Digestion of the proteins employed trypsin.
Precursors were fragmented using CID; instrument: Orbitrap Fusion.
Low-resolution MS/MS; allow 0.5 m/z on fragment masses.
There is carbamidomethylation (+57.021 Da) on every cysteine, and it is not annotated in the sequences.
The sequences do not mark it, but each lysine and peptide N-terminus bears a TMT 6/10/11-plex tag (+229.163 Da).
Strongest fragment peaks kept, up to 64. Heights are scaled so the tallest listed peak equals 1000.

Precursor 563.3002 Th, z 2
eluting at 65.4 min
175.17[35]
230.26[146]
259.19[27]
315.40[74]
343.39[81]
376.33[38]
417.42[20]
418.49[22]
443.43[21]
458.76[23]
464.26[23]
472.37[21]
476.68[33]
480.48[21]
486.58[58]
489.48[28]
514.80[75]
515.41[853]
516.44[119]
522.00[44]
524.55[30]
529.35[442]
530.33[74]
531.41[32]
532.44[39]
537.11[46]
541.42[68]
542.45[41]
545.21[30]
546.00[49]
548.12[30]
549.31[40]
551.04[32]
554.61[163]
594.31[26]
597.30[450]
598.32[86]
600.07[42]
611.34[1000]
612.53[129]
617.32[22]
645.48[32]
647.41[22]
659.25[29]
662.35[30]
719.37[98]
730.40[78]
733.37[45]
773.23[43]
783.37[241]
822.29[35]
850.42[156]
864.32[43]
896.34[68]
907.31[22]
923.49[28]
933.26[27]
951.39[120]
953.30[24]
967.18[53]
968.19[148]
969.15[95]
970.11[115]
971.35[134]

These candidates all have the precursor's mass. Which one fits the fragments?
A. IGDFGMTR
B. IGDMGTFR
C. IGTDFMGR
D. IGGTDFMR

Option A.

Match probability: 0.99
Fragment assignments: 175.17: y1+; 259.19: y2-NH3+; 343.39: b1+; 464.26: y4+; 515.41: b3+; 516.44: b3+ iso1; 554.61: precursor-H2O++; 594.31: y5-NH3+; 611.34: y5+; 612.53: y5+ iso1; 662.35: b4+; 719.37: b5+; 783.37: y7+; 850.42: b6+; 923.49: a7+; 951.39: b7+